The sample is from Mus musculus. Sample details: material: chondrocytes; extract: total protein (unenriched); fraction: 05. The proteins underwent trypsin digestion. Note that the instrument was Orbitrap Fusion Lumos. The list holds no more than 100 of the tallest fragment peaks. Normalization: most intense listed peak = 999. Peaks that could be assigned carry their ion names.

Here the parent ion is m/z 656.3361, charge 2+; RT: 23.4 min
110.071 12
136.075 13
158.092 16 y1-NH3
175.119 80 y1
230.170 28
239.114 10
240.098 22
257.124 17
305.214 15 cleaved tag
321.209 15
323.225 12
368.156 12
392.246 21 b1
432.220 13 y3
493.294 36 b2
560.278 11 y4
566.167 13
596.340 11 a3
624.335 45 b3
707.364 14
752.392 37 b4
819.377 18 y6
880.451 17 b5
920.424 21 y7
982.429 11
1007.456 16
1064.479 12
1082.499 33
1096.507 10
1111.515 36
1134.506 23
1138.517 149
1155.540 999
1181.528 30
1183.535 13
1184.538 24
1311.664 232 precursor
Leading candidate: [TMTpro]-STMQQQER, very strong
Elemental formula: C46[13C]7H91N15[15N]2O19S; Calculated mass: 1310.6573 Da; Source protein: RB1-inducible coiled-coil protein 1 (Rb1cc1, Q9ESK9); Observed mass: 1310.658 Da